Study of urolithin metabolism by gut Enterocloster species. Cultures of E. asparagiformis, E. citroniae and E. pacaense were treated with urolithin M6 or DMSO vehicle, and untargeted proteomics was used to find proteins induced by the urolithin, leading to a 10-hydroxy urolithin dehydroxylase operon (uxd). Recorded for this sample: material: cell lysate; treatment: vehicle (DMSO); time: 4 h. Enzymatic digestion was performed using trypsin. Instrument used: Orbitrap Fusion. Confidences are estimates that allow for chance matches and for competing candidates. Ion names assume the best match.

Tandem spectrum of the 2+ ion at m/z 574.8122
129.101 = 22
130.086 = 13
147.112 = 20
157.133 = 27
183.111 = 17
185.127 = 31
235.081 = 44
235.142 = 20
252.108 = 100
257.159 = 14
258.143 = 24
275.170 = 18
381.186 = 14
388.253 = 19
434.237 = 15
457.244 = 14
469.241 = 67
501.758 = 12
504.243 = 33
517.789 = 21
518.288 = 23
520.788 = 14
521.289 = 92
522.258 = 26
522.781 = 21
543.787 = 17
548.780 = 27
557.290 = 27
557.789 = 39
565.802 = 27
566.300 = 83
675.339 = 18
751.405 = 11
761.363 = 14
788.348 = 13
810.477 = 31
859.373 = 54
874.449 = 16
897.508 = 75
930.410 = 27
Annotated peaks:
m/z 252.108: b2
m/z 566.300: precursor-NH3(2+)
m/z 897.508: y8
m/z 235.081: b2-NH3
m/z 810.477: y7
m/z 565.802: precursor-H2O(2+)
m/z 258.143: y2-NH3
m/z 518.288: y9(2+) isotope
m/z 129.101: y1-H2O
m/z 517.789: y9(2+)
m/z 147.112: y1
m/z 388.253: y3
m/z 275.170: y2
m/z 874.449: b8
m/z 761.363: b7
m/z 257.159: y2-H2O
m/z 381.186: b7(2+)
m/z 130.086: y1-NH3
m/z 501.758: b9(2+)
Possible peptides:
1. NHSATHLLQK	99%
Modified residues: none; Calculated monoisotopic mass: 1147.6098 Da; Mass error: +0.0 ppm; Matched intensity: 49%; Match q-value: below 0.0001; Measured neutral mass: 1147.610 Da; Residues the ladder does not order: A4-L7